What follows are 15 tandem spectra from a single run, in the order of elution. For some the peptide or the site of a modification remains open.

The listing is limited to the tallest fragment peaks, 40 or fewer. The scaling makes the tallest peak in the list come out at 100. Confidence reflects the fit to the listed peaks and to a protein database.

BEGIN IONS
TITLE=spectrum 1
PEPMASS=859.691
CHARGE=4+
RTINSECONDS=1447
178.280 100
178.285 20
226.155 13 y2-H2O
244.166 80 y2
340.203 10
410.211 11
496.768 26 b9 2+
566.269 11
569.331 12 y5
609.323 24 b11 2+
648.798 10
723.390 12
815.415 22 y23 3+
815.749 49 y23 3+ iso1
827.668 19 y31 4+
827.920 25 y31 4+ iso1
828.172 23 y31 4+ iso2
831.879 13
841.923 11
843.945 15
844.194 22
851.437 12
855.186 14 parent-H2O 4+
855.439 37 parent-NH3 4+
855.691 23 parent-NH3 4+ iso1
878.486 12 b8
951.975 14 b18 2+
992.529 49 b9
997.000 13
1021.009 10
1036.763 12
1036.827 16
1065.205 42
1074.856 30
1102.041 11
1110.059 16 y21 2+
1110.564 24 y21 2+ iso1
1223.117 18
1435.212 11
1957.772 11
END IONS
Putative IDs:
1. KHSKPTQANPQGGISNQEAPIHVSNVM(ox)PLDPK | 0.60
Measured neutral mass: 3434.735 Da

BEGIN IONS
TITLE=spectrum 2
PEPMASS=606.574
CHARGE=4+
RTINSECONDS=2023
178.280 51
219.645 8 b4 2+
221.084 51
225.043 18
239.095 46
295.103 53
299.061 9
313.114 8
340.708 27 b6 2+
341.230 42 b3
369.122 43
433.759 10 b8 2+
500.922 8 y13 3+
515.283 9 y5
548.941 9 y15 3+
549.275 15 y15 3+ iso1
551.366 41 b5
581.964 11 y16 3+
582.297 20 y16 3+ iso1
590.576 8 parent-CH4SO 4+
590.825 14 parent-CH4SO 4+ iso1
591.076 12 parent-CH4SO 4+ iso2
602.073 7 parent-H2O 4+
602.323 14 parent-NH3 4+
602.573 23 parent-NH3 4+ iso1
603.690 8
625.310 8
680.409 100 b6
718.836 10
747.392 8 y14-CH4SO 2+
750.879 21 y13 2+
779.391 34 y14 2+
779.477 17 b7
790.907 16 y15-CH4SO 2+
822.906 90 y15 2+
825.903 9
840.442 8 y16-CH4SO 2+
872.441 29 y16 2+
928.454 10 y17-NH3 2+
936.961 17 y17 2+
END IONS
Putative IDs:
1. RAIPLEVSGPFHSELM(ox)KPAAEK | 0.90
Measured neutral mass: 2422.267 Da

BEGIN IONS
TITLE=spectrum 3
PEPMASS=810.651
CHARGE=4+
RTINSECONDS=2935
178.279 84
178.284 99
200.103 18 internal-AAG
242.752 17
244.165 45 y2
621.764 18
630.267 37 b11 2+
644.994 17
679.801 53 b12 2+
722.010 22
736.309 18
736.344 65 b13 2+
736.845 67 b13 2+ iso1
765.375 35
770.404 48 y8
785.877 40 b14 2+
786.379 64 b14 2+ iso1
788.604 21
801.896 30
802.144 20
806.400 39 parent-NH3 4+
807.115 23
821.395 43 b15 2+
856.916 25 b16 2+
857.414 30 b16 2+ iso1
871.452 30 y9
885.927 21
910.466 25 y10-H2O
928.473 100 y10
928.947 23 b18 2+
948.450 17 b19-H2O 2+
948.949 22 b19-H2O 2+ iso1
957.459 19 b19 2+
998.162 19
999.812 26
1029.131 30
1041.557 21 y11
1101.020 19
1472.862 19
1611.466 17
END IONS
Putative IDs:
1. FAGC[+71.0371]YHGHSDLVLVAAGSGPSTLGTPDSAGVPK | 0.90
Measured neutral mass: 3238.575 Da

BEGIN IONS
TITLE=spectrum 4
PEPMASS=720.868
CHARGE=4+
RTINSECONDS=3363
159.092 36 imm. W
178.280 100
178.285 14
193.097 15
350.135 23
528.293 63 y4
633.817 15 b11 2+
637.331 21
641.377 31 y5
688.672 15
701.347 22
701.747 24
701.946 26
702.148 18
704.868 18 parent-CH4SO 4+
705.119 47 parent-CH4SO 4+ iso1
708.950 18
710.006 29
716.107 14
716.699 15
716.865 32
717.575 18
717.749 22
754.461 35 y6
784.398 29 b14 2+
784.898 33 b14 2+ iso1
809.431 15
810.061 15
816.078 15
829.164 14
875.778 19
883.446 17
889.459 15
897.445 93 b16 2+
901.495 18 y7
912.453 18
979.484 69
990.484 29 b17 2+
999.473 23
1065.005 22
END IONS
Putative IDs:
1. ERAIVYENGPHVTTPEWM(ox)LLPFHK | 0.90
Measured neutral mass: 2879.443 Da

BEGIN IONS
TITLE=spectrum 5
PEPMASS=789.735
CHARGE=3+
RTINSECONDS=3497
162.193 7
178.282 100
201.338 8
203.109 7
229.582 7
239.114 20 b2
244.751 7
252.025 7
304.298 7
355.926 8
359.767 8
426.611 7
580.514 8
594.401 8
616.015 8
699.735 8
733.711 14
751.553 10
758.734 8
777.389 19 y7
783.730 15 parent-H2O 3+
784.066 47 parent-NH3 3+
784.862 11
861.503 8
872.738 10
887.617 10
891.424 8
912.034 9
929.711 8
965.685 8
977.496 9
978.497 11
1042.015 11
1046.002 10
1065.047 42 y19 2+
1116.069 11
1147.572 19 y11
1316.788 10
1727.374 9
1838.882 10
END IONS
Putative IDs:
1. HTPLNIHFM(ox)LPSSVPAASFER | 0.60
Measured neutral mass: 2366.183 Da

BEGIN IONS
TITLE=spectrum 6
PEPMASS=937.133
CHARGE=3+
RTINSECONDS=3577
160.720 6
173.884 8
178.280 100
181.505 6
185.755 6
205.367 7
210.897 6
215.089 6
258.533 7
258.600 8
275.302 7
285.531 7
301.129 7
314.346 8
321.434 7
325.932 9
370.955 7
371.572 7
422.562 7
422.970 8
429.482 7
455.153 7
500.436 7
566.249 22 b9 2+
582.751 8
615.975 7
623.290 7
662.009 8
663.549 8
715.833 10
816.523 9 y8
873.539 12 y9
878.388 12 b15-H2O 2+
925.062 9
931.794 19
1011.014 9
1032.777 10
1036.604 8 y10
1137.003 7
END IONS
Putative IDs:
1. ARDFDHM(ox)LEIANNTEYGLTGALLTK | 0.60
Measured neutral mass: 2808.377 Da

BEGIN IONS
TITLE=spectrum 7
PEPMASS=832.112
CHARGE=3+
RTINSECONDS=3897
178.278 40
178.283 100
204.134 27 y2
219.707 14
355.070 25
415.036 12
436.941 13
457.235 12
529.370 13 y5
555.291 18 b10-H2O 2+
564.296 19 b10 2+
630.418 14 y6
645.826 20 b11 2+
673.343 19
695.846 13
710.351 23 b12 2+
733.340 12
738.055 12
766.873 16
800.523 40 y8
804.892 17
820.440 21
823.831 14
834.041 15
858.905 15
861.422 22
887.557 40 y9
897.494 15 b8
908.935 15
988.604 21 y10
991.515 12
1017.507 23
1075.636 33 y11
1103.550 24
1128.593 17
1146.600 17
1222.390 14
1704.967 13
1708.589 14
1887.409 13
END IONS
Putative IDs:
1. (pyro)-QKPHNPVLETYESTSGLTILVGK | 0.90
Measured neutral mass: 2493.314 Da

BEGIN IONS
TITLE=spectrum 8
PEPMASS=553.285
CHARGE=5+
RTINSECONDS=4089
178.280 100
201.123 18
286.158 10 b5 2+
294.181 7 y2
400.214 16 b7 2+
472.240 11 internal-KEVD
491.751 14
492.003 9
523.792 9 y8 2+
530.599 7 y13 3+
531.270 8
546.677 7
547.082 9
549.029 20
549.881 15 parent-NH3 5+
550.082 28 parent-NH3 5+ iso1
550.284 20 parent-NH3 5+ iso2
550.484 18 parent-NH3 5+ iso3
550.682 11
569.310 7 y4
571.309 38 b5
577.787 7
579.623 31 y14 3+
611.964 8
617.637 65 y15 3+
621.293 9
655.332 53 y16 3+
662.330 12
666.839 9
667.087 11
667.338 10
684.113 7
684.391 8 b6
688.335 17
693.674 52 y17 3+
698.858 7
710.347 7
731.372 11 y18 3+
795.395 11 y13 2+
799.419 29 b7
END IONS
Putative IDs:
1. VKEVDLDLNFGHAYDVQHIFQFK | 0.90
Measured neutral mass: 2761.389 Da

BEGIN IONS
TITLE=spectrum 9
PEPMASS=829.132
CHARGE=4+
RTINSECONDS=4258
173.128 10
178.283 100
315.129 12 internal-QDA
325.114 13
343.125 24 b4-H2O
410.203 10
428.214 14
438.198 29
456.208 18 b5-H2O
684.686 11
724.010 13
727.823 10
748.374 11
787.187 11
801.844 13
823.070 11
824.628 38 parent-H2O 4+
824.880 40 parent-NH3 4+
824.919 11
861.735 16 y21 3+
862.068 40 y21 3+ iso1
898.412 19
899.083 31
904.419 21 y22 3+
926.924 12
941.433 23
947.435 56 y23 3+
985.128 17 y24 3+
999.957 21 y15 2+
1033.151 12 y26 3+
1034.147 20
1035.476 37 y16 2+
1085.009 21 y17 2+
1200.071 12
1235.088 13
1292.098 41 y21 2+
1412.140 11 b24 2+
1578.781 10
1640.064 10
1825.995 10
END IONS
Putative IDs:
1. ESGSIEQDADIVAFLYRDDYYDKETENK | 0.90
Measured neutral mass: 3312.499 Da

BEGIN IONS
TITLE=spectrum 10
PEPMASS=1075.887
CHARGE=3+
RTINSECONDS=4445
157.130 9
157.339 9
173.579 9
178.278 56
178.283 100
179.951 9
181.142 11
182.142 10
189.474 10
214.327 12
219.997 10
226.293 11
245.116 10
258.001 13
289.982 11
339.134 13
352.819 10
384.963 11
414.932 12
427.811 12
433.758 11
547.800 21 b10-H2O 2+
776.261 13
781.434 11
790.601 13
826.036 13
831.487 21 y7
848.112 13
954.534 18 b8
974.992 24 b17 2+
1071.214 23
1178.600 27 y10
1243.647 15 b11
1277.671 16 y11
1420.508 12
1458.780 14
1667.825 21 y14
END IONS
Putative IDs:
1. RLVEVQQTSAMLTTFNEVDMTAVMNLRK | 0.60
Measured neutral mass: 3224.639 Da

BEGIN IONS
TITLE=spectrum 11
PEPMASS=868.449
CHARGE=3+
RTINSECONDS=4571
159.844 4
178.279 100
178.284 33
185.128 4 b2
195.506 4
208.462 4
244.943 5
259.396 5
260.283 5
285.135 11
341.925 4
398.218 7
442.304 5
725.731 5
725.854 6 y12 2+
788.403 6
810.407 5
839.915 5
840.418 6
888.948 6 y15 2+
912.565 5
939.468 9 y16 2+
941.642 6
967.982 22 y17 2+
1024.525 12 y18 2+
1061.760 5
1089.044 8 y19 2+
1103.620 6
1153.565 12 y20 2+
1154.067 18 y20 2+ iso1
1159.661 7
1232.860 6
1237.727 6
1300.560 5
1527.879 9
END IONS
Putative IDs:
1. LAIEELGTVNLGSIDEFERVNER | 0.90
Measured neutral mass: 2602.325 Da

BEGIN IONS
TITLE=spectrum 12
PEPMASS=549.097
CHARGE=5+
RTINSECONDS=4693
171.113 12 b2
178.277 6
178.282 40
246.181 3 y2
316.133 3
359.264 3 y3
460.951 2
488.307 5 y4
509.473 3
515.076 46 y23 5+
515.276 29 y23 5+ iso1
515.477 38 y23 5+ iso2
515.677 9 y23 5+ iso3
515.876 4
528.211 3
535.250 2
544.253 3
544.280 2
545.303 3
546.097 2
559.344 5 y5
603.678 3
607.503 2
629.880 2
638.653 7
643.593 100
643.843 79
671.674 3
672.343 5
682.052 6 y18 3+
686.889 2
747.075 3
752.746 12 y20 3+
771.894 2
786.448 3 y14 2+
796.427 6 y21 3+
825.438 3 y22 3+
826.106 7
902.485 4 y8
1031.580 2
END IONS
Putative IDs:
1. AVPSMPDVHHVSLDLLKDEVAELVK | 0.90
Measured neutral mass: 2740.449 Da

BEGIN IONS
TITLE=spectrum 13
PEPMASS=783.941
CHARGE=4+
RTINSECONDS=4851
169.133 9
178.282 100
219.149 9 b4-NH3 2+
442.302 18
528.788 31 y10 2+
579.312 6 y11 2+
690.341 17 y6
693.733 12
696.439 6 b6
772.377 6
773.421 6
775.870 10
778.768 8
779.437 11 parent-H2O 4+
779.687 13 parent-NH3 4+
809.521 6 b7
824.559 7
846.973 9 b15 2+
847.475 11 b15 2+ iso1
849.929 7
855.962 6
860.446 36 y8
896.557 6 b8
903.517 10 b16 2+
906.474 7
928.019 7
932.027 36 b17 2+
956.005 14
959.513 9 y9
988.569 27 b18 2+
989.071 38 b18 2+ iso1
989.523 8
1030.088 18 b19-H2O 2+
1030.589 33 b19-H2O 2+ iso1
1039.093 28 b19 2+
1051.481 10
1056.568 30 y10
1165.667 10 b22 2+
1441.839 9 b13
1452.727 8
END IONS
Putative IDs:
1. RVVVLELSFLDAVHNLGITPVGIADDNKK | 0.90
Measured neutral mass: 3131.735 Da

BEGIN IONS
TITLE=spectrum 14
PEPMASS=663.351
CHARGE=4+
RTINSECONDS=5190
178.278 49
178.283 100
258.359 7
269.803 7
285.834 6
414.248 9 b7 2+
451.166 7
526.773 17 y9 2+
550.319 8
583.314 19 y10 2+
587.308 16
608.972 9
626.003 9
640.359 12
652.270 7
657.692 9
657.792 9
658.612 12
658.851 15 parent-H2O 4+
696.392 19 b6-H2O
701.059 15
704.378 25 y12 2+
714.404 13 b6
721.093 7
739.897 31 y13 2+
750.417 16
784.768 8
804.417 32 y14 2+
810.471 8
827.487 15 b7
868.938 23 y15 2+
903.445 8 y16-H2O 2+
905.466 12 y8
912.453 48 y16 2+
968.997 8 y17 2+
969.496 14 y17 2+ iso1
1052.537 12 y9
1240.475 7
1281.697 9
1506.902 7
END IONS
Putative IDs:
1. EKLETLLSEEAELLFGSESELRK | 0.90
Measured neutral mass: 2649.375 Da

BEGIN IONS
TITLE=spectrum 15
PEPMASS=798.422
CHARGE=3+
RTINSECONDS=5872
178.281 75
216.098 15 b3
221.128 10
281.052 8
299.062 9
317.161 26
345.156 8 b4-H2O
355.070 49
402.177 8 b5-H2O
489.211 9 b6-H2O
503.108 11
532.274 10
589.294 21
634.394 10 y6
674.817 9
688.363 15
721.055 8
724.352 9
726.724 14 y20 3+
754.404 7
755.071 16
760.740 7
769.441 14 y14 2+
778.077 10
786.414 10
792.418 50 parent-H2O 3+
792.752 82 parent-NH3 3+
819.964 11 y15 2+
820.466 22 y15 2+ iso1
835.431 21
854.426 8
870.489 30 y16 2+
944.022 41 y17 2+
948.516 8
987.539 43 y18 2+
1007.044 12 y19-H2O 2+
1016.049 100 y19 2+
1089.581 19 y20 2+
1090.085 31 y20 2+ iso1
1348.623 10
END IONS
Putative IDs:
1. GGTFGSFTTSIGLRVYDFLAGVK | 0.90
Measured neutral mass: 2392.244 Da

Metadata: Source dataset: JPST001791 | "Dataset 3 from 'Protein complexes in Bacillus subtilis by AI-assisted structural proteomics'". Sample source (organism): Bacillus subtilis subsp. subtilis str. 168. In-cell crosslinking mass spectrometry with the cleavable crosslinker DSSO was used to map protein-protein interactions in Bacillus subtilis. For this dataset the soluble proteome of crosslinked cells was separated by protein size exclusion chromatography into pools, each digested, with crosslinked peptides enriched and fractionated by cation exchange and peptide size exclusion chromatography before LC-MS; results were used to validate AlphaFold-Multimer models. Cells crosslinked in suspension with DSSO, lysed; soluble proteome fractionated by protein SEC into pools; tryptic digestion; crosslinked peptides enriched by SCX and separated by peptide SEC; Orbitrap Fusion Lumos or Q Exactive HF LC-MS/MS. The sample: strain: 168; material: cells, soluble proteome; treatment: in-cell crosslinking with DSSO; extract: crosslinked peptides enriched by cation exchange and size exclusion chromatography. The protein sample was treated with trypsin for digestion. Mass spectrometer used: Orbitrap Fusion Lumos.